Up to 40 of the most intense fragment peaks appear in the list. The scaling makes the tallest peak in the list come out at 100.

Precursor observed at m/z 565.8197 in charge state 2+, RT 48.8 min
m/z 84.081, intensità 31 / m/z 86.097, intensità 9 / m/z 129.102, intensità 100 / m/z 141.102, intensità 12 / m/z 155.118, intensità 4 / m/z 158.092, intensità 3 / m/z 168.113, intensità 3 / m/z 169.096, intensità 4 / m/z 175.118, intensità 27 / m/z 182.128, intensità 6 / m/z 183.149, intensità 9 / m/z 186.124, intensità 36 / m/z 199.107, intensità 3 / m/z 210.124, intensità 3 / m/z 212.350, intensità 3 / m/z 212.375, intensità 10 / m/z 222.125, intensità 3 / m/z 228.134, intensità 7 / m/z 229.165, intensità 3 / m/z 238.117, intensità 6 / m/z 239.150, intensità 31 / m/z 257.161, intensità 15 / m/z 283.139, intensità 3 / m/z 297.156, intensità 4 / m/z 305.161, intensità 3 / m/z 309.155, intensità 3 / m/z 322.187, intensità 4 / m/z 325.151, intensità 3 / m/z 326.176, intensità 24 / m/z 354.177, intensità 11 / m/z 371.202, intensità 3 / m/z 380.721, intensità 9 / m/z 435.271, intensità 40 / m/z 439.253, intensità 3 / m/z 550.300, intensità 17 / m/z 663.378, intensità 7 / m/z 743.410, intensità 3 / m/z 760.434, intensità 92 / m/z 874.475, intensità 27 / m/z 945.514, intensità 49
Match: GKANPIDLFR
How sure: tentative, 50%
Alternative assignments: GKANPLDLFR (tentative, 50%)
I/L variants: identical fragment masses.
Measured neutral mass: 1129.625 Da
Fragment annotation (top candidate): 84.081 = imm. K-NH3; 86.097 = imm. L/I; 158.092 = y1-NH3; 168.113 = b2-H2O; 169.096 = b2-NH3; 175.118 = y1; 186.124 = b2; 229.165 = a3; 239.150 = b3-H2O; 257.161 = b3; 283.139 = ANP internal; 305.161 = y2-NH3; 322.187 = y2; 354.177 = b4-NH3; 371.202 = b4; 380.721 = y6 2+; 435.271 = y3; 439.253 = PIDL internal; 550.300 = y4; 663.378 = y5; 743.410 = y6-NH3; 760.434 = y6; 874.475 = y7; 945.514 = y8

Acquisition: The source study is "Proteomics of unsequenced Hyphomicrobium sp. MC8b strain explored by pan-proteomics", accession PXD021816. This one is from Hyphomicrobium sp. MC8b. The proteins underwent trypsin digestion. For these measurements the instrument was Q Exactive HF.